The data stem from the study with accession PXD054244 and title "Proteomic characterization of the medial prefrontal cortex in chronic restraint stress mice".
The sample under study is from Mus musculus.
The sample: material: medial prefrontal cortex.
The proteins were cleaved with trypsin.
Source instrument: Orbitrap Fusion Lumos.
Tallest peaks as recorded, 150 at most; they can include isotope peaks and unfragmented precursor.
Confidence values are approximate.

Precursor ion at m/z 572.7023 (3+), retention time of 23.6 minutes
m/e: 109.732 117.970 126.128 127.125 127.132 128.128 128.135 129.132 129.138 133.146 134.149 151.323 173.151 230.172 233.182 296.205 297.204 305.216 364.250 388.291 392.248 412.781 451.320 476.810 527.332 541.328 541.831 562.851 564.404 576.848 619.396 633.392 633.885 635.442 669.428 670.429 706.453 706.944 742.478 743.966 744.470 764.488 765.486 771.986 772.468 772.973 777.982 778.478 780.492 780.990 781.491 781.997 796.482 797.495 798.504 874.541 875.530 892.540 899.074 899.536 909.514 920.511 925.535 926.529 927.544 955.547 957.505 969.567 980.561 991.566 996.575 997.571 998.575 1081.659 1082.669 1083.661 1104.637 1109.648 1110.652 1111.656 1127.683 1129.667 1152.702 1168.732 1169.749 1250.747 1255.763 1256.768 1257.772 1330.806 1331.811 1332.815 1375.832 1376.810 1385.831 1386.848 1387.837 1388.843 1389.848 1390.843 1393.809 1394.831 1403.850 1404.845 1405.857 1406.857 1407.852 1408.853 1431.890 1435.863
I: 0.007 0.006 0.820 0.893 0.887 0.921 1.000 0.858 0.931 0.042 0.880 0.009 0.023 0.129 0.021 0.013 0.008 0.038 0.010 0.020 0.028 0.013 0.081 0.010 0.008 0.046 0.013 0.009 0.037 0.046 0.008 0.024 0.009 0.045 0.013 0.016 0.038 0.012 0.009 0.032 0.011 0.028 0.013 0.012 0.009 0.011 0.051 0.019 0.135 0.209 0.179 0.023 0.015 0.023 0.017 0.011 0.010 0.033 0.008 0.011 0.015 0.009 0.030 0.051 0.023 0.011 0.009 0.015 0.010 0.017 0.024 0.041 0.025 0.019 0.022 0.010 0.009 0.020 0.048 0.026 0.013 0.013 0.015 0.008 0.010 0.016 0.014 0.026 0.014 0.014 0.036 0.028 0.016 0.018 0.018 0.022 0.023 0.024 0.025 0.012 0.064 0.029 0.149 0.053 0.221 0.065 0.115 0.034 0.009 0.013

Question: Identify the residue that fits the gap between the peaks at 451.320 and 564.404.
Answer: Difference 113.084, in line with leucine or isoleucine (L/I) (residue mass 113.084).

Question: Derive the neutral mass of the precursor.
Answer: 1715.085 Da, the result of (m/z minus 1.00728) times 3.

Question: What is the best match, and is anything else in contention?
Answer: (+304.21)-SK(+304.21)QEALK(+304.21) (99%)

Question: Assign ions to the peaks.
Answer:
y1+ +K(+304.21) 451.320
y2+ +L 564.404
y3+ +A 635.442
y4+ +E 764.488
y5+ +Q 892.540
b1+ +(+304.21)-S 392.248
b2++ +K(+304.21) 412.781
b3++ +Q 476.810
b4+ +E 1081.659
b4++ 541.328
b5+ +A 1152.702
b5++ 576.848
b6++ +L 633.392
y5-H2O+ 874.541
y5-NH3+ 875.530
a1+ 364.250
tag ion 305.216
reporter ion 126.128
reporter ion 127.125
reporter ion 127.132
reporter ion 128.128
reporter ion 128.135
reporter ion 129.132
reporter ion 129.138
reporter ion 133.146
reporter ion 134.149
b4++ 13C 541.831
y4+ 13C 765.486
b4+ 13C 1082.669